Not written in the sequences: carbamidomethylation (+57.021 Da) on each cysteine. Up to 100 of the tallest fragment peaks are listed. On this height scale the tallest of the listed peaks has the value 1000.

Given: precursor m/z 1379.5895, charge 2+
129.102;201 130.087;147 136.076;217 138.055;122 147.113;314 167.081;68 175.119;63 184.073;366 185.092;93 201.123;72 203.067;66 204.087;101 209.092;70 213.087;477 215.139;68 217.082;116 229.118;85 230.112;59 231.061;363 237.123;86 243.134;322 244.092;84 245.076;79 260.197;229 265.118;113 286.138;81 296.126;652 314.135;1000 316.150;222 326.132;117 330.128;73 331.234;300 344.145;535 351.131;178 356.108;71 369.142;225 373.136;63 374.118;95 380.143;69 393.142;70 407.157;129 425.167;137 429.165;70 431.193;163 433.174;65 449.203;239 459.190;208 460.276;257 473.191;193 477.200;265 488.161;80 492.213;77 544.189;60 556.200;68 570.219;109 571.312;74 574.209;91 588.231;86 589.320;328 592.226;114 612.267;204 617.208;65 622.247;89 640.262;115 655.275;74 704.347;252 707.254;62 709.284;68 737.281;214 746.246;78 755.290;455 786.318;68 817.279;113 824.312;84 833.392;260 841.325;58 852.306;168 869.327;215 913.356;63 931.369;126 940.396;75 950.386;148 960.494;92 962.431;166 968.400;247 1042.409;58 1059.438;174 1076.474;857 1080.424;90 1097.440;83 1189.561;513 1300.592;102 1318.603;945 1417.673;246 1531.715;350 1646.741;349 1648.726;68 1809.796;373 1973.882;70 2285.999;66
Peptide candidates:
1. DDLEPDTYYDNVEINEEDEEALK - almost certain, 99%
Modified residues: none; Chemical formula: C117H172N26O51; Mass error: -0.7 ppm; Intensity explained: 70%
What each peak is:
314.135,PDT internal
1318.603,y11+
1076.474,y9+
296.126,PDT-H2O internal
344.145,b3+
1189.561,y10+
213.087,PD internal
755.290,PDTYYD internal
1809.796,y15+
231.061,b2+
1531.715,y13+
1646.741,y14+
589.320,y5+
243.134,LE internal
147.113,y1+
331.234,y3+
477.200,PDTY internal
833.392,y7+
460.276,y4+
704.347,y6+
1417.673,y12+
260.197,y2+
316.150,a3+
136.076,immonium Y
129.102,y1-H2O+
473.191,b4+
962.431,y8+
130.087,y1-NH3+
931.369,b8-H2O+
326.132,b3-H2O+
217.082,DT internal
640.262,PDTYY internal
265.118,TY internal
1300.592,y11-H2O+
374.118,EED internal
185.092,PD-CO internal
237.123,TY-CO internal
229.118,DL internal
244.092,NE internal
488.161,NEED internal
245.076,ED internal
492.213,YDNV internal
571.312,y5-H2O+
330.128,EEA internal
201.123,DL-CO internal
356.108,EED-H2O internal
393.142,YDN internal
380.143,DTY internal
786.318,b7+
556.200,YYDN internal
215.139,LE-CO internal
2285.999,y19+
203.067,a2+
373.136,NEE internal

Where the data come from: Organisms in this study: Spodoptera frugiperda and Trichoplusia ni. The sample: strain: Sf21; material: cells; extract: tryptic peptides, high pH reversed-phase prefractionated; method: MaxQuant Andromeda peak list, HCD FTMS. The protease here was trypsin. Processing: isotope clusters collapsed and converted to charge 1; other peaks left as measured.